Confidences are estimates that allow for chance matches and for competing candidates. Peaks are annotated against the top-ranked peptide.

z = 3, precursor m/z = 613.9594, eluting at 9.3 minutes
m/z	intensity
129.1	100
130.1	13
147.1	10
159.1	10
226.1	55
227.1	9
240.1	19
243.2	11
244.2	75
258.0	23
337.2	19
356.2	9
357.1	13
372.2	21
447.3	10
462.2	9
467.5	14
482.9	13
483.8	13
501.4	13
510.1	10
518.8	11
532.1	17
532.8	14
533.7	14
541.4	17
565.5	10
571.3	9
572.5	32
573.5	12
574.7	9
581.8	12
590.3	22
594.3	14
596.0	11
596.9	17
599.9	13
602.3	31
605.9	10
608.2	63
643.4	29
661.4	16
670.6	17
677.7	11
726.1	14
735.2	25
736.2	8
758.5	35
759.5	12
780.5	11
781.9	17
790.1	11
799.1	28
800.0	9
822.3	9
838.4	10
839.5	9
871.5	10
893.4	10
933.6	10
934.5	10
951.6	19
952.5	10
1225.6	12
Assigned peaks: 129.1 [y1-H2O] | 147.1 [y1] | 226.1 [y2-H2O] | 244.2 [y2] | 372.2 [b3 or y3] | 447.3 [y8(2+) or y12(3+)] | 501.4 [y4] | 541.4 [y10(2+)] | 571.3 [y15(3+)] | 572.5 [y5] | 573.5 [y5+i] | 590.3 [b10-H2O(2+)] | 602.3 [a5] | 605.9 [y11(2+)] | 608.2 [parent-H2O(3+)] | 643.4 [y6] | 661.4 [b12-H2O(2+) or y12-H2O(2+)] | 670.6 [y12(2+) or b12(2+)] | 735.2 [y13(2+) or b13(2+)] | 780.5 [y7] | 799.1 [y14(2+) or b14(2+)] | 838.4 [b15-H2O(2+)] | 893.4 [y8]
Suggested sequence: ENKEEETSIDAAEKPK + a sodium ion in place of a proton (+21.982 Da) (site open), 90%

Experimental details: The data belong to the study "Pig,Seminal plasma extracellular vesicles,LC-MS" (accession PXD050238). The sample is from Sus scrofa domesticus. Conditions of this sample: strain: Yorkshire; material: seminal plasma extracellular vesicles; extract: ultracentrifugation-isolated vesicles, urea lysis, FASP trypsin digest. Proteins were subjected to digestion with trypsin. Measured on Orbitrap Fusion (HCD). MS2 resolution: low (0.5 m/z tolerance).